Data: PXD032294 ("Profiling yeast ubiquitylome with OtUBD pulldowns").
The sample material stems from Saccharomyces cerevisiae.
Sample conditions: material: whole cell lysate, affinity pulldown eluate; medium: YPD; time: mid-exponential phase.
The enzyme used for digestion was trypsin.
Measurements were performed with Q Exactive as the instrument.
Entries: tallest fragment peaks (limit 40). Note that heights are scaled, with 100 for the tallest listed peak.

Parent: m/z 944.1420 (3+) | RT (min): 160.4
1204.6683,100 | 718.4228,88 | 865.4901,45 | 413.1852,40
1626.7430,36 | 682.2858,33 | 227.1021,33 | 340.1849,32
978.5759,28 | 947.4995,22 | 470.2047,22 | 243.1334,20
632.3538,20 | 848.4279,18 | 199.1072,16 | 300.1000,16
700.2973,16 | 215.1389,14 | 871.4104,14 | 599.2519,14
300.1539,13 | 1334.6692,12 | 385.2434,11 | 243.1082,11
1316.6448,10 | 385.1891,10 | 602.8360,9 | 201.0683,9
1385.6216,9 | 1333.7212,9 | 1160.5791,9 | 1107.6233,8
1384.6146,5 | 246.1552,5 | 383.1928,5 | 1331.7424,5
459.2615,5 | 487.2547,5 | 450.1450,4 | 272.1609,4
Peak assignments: 718.4228 is y6+, 865.4901 is y7+, 978.5759 is y8+, 1107.6233 is y9+, 1204.6683 is y10+, 602.8360 is y10++, 1333.7212 is y11+, 243.1334 is b2+, 300.1539 is b3+, 1160.5791 is b11+, 1626.7430 is b15+, 215.1389 is a2+, 272.1609 is a3+, 199.1072 is int. EP-CO, 227.1021 is int. EP, 340.1849 is int. PEL, 487.2547 is int. PELF
Possible sequences:
* LEGLAFSHGTFSSYEPELFPGLIYR | fairly high, 90%
Modified residues: none | Chemical formula: C134H192N30O38 | Monoisotopic mass: 2829.4014 Da | Intensity explained: 60% | Protein: TATA-box-binding protein (SPT15, P13393) | Neutral mass: 2829.404 Da